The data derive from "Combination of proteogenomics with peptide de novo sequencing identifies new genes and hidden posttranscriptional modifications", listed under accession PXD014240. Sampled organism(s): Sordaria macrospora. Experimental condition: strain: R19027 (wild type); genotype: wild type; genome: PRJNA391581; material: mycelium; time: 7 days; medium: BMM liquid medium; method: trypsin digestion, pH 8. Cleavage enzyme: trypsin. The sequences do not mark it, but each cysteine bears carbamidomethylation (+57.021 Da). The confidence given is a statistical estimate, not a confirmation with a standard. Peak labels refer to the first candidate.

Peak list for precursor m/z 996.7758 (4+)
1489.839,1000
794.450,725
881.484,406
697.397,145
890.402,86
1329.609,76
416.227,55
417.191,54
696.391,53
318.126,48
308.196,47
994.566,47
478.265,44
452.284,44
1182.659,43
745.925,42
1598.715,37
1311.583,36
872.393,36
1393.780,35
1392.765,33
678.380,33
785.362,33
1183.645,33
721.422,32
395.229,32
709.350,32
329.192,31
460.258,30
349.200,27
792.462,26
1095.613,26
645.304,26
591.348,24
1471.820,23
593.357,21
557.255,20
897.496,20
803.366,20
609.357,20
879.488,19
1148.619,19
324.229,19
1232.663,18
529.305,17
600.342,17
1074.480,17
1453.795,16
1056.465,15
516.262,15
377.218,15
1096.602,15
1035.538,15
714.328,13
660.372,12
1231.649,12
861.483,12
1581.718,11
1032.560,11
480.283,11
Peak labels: {"y3": 329.192, "y4": 416.227, "y5": 529.305, "y6": 600.342, "y7": 697.397, "y7++": 349.200, "y8": 794.450, "y9": 881.484, "y10": 994.566, "y11": 1095.613, "y12": 1182.659, "y14": 1392.765, "y15": 1489.839, "b2": 318.126, "b3": 417.191, "b4": 516.262, "b5": 645.304, "b7": 803.366, "b8": 890.402, "b10": 1074.480, "b13": 1329.609, "y15-H2O": 1471.820, "b6-H2O": 714.328, "b7-H2O": 785.362, "b8-H2O": 872.393, "b10-H2O": 1056.465, "b13-H2O": 1311.583, "int. LPP": 308.196, "int. PLL": 324.229, "int. SLPP": 395.229, "int. PLLQ": 452.284, "int. PATPL": 480.283, "int. PPLSTL": 609.357, "y14 isotope": 1393.780}
Best match: MWVVESASPSPSAPATPLLQASSSLPPLSTLSPPAISPGR
Conf.: 99%
PTMs: none | Formula: C178H287N45O56S | Precursor mass error: +0.7 ppm | Explained intensity: 84% | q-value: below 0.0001 | Protein: Protein SDS23 (SMACR_03525, A0A8S9A3Z6) | Residues: 397-436 | Protein's organism: Sordaria macrospora